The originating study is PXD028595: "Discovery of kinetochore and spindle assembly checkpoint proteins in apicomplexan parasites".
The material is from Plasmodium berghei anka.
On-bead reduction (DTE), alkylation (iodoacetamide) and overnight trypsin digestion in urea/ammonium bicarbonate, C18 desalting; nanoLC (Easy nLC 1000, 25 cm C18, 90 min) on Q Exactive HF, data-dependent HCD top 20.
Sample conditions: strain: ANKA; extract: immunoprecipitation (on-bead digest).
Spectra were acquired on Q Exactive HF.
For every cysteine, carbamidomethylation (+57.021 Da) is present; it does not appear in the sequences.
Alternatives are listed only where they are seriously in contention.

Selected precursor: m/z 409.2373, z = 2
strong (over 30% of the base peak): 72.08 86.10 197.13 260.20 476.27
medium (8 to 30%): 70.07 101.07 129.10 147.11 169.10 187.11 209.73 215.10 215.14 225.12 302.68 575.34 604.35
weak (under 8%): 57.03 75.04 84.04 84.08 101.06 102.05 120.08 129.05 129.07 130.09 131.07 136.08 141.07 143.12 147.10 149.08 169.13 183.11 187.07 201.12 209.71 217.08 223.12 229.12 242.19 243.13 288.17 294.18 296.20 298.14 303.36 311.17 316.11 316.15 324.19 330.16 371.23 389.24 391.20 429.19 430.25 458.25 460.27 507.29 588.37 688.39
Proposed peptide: IEVN[Deamidated]TIK (confidence 98%)
Modifications: deamidation on N4
Molecular formula: C36H64N8O13
Share of listed intensity explained: 64%
Ion assignments: immonium V = 72.08; y4 = 476.27; immonium L/I = 86.10; y2 = 260.20; y5 = 575.34; a2 = 215.14; y1 = 147.11; VN[Deamidated]-CO internal = 187.11; y1-H2O = 129.10; VN[Deamidated] internal = 215.10; b2-H2O = 225.12; N[Deamidated]T internal = 217.08; immonium K-NH3 = 84.08; y5(2+) = 288.17; y1-NH3 = 130.09; VN[Deamidated]T-H2O internal = 298.14; immonium E = 102.05; b2 = 243.13; immonium E-H2O = 84.04; VN[Deamidated]T internal = 316.15; y2-H2O = 242.19; b3-H2O = 324.19; EV internal = 229.12; N[Deamidated]TI internal = 330.16; EV-CO internal = 201.12